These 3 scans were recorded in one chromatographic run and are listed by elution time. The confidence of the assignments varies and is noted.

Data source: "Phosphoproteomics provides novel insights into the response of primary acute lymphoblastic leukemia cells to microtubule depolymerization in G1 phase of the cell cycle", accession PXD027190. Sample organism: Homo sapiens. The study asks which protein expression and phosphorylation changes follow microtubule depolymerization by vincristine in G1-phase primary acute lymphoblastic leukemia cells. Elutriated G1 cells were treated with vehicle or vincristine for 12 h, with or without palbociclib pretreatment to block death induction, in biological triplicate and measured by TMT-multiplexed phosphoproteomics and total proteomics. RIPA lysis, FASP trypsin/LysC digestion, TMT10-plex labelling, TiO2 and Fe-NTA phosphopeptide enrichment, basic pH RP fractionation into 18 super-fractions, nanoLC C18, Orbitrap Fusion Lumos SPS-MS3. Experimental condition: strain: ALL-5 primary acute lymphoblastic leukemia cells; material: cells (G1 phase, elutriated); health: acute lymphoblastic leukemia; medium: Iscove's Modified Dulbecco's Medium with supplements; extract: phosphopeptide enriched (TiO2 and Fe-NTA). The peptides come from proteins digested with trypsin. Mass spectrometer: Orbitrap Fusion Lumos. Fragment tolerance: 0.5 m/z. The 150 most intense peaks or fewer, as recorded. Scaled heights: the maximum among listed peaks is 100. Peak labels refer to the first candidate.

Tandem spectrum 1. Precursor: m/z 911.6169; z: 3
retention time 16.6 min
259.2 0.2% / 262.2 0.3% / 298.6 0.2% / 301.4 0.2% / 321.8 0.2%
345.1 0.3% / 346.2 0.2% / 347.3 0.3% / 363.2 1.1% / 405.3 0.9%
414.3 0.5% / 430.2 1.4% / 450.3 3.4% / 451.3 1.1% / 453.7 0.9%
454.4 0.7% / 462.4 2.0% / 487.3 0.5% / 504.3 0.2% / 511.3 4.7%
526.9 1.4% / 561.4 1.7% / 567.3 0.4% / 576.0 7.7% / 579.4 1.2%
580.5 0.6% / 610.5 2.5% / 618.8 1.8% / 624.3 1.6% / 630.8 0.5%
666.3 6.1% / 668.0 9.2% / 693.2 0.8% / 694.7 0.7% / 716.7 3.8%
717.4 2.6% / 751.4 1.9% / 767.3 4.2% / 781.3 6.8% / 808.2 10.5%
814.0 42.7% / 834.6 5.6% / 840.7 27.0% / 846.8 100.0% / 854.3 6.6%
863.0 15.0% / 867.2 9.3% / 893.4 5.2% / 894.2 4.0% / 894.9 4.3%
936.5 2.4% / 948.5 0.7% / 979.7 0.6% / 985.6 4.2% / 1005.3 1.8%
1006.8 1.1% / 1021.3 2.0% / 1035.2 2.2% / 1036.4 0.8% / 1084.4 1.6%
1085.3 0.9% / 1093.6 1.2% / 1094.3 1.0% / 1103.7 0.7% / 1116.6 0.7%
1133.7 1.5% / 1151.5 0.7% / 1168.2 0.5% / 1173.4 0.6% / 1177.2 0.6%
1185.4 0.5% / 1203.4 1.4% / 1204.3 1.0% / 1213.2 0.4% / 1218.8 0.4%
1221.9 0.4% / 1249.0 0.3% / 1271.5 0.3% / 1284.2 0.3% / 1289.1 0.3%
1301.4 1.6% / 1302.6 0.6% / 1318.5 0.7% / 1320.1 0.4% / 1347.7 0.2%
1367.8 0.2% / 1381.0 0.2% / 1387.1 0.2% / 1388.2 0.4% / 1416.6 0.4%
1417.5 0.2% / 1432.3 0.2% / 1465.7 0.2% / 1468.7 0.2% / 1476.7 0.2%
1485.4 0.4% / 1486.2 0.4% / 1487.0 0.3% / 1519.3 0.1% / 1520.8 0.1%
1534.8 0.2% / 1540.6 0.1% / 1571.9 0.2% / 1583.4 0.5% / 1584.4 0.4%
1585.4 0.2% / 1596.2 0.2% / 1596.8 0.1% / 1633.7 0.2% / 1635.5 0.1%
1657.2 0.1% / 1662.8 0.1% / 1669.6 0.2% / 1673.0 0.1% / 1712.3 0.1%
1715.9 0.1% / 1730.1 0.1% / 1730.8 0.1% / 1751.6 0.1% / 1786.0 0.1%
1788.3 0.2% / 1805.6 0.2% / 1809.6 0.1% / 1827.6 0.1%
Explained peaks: none made
Proposed peptide: no confident match

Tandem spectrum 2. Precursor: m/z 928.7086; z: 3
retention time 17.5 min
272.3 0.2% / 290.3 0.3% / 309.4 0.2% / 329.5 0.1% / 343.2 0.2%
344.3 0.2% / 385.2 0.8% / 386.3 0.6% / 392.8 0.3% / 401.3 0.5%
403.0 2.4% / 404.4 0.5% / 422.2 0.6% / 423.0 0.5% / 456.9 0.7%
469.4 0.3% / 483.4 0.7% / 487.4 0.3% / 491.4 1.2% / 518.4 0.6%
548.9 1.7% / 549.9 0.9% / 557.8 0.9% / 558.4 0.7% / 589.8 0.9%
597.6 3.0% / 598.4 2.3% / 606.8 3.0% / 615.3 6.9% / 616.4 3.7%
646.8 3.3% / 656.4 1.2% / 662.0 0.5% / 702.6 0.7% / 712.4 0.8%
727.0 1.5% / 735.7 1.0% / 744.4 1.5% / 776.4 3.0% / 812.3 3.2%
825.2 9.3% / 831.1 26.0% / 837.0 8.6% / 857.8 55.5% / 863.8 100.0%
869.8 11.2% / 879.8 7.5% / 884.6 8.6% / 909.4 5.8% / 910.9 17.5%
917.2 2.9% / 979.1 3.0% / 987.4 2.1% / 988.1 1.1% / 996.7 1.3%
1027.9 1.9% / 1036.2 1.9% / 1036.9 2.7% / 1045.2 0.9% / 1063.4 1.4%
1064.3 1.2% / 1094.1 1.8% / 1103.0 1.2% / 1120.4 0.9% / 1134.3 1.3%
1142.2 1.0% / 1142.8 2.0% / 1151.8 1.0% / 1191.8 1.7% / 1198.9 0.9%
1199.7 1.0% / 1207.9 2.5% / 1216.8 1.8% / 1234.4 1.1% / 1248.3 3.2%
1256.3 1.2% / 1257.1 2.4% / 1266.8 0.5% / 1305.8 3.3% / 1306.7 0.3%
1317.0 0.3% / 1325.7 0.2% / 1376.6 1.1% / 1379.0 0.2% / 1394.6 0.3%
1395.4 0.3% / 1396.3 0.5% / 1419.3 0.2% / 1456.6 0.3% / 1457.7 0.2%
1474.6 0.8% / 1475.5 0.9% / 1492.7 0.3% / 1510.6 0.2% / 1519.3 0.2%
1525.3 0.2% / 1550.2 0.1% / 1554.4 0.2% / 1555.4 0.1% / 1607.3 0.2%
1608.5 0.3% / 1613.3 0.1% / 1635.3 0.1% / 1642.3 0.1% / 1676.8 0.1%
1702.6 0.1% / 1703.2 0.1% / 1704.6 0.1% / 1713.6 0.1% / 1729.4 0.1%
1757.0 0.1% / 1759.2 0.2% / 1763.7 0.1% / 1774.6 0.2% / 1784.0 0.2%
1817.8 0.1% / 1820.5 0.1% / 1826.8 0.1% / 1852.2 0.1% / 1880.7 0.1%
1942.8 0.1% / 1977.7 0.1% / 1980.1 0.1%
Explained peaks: none made
Proposed peptide: no confident match

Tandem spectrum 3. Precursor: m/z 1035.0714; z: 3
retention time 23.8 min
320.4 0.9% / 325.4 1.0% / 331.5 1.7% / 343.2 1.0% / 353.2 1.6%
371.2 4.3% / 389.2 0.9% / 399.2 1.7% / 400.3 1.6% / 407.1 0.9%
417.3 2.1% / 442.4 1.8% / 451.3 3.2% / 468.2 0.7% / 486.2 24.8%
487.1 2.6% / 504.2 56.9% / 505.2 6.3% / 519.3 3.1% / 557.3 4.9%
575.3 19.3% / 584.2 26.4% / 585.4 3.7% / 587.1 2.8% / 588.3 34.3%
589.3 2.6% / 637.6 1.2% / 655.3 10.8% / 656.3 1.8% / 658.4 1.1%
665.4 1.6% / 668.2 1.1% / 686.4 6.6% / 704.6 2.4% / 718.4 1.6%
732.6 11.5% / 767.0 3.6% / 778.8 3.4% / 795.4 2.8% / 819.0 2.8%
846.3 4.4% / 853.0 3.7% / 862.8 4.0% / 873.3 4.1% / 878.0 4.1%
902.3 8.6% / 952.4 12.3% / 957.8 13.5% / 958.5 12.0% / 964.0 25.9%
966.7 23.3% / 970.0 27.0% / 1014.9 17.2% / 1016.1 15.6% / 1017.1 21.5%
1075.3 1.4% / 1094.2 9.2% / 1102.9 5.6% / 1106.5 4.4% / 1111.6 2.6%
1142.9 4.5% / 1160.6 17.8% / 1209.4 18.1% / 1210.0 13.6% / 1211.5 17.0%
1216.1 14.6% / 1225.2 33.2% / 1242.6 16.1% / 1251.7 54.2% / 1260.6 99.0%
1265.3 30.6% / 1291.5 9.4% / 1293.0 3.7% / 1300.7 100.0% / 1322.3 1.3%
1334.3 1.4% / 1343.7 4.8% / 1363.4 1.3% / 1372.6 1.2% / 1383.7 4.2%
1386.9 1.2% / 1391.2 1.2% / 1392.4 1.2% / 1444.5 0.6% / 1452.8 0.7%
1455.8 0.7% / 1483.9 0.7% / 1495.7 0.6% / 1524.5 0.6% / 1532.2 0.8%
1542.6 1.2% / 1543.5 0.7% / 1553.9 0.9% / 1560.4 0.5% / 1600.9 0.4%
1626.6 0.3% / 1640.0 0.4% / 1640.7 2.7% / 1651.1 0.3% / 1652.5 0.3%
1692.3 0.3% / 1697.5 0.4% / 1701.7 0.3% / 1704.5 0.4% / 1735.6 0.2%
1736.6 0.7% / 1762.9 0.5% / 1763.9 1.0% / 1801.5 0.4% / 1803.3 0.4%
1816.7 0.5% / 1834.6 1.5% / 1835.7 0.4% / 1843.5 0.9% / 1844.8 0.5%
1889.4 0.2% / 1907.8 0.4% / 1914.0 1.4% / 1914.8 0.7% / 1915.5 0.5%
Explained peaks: [(686.4, "y5"), (1640.7, "y13"), (1251.7, "b9"), (732.6, "b11(2+)"), (958.5, "b15(2+)"), (1209.4, "b19(2+)"), (655.3, "y11-H3PO4(2+)"), (878.0, "y15-H3PO4(2+)"), (964.0, "y17-H3PO4(2+)"), (1160.6, "b19-H3PO4(2+)")]
Proposed peptide: (tmt)-DSEEM(ox)EIDGDPFSAFGFS(ph)MNGY(ph)PR
Reliability: uncertain